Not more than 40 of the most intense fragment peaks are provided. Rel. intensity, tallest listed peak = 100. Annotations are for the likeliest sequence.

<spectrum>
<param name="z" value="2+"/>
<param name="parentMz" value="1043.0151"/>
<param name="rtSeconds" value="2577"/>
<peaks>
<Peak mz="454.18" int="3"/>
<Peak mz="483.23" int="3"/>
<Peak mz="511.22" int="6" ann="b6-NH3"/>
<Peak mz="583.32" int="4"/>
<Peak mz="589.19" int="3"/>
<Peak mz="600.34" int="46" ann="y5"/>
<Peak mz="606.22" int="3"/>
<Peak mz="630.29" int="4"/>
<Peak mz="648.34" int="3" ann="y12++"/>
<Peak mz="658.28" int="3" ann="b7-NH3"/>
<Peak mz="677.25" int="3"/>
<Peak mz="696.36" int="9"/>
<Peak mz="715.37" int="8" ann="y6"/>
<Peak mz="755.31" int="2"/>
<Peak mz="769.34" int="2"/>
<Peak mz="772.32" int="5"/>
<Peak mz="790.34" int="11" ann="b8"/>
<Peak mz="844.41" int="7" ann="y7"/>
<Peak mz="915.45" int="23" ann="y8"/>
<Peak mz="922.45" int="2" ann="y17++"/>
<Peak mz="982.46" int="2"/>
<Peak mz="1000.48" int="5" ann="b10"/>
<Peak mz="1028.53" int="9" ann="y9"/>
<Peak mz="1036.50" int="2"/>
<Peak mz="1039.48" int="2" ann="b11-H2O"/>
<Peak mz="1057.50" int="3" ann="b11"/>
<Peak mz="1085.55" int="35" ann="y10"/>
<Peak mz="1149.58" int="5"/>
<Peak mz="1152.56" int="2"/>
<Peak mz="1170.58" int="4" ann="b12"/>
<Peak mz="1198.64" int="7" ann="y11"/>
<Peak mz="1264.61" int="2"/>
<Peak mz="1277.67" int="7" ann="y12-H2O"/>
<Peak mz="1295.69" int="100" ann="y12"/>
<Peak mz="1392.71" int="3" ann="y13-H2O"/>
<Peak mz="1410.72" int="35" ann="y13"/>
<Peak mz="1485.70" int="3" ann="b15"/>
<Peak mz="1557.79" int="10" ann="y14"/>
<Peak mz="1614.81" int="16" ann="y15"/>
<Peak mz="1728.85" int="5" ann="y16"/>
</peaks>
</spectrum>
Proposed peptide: LAGDNGFDPLGLAEDPENLK
Confidence in the match: confident
Molecular formula: C91H141N23O33 | Precursor mass error: +4.5 ppm | Intensity explained: 87% | Bonds covered: 13 of 19 | Taxon: Arabidopsis thaliana | Stretches of unproven order: L1-G3, P16-K20

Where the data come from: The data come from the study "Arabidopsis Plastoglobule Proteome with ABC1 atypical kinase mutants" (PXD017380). The biological material was derived from Arabidopsis thaliana. Experimental condition: strain: Col-0; time: 2.5 weeks growth; medium: soil, 16 hour photoperiod. The peptides result from digestion with trypsin. MS instrument: Q Exactive.